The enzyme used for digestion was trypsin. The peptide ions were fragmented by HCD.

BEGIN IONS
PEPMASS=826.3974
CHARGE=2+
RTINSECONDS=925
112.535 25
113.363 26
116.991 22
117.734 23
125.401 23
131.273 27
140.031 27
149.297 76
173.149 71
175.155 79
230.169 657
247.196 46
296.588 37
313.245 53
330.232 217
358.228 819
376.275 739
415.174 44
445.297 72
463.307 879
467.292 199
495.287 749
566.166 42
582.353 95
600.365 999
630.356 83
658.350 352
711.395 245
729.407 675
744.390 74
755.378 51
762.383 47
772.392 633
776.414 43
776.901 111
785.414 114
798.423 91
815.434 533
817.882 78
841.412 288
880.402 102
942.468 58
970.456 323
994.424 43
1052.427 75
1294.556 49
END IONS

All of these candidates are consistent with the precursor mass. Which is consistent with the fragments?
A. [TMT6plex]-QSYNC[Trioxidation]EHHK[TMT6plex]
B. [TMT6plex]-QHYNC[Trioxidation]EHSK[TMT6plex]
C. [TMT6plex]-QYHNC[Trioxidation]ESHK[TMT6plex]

B, peptide [TMT6plex]-QHYNC[Trioxidation]EHSK[TMT6plex].

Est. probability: 90%
Explained peaks: 230.169: whole tag; 330.232: a1; 358.228: b1; 376.275: y1; 415.174: int. HYN; 445.297: y2-H2O; 463.307: y2; 467.292: a2; 495.287: b2; 566.166: int. HYNC[Trioxidation]; 582.353: y3-H2O; 600.365: y3; 630.356: a3; 658.350: b3; 711.395: y4-H2O; 729.407: y4; 772.392: b4; 817.882: parent-NH3²⁺; 880.402: y5; 1052.427: b6; 1294.556: y8